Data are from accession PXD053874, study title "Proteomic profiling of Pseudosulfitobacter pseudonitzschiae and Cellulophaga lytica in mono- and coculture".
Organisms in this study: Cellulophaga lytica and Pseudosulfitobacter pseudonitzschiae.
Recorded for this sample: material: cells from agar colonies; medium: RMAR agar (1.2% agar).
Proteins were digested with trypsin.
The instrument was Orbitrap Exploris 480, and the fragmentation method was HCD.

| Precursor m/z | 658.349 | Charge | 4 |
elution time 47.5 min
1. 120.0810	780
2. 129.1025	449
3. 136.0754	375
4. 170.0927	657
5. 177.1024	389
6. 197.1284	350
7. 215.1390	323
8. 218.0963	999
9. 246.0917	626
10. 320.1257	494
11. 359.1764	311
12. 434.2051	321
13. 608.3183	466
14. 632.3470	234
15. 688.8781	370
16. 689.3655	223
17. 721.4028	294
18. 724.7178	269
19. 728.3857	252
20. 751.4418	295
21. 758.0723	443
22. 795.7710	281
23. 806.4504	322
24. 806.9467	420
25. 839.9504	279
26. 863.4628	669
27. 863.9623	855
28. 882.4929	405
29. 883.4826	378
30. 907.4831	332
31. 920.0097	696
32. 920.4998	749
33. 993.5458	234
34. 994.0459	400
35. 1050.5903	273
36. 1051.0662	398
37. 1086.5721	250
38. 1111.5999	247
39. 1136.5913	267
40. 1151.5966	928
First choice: NMITANFINGFKKPFWLFNTAR 0.90
Matched intensity: 58%
From protein: Phosphoglycerate dehydrogenase (Celly_1757, F0RBF9)
Protein positions: 206-227
Species: Cellulophaga lytica
Identified fragments: 120.0810 F immonium, 197.1284 internal IT-18, 215.1390 internal IT, 218.0963 a2, 246.0917 b2, 359.1764 b3, 434.2051 internal TANF, 608.3183 y5, 721.4028 y6, 758.0723 y19^3+, 795.7710 y20^3+, 806.4504 y13^2+, 806.9467 y13^2+ iso1, 863.4628 y14^2+, 863.9623 y14^2+ iso1, 907.4831 y7, 920.0097 y15^2+, 993.5458 y16^2+, 994.0459 y16^2+ iso1, 1151.5966 y9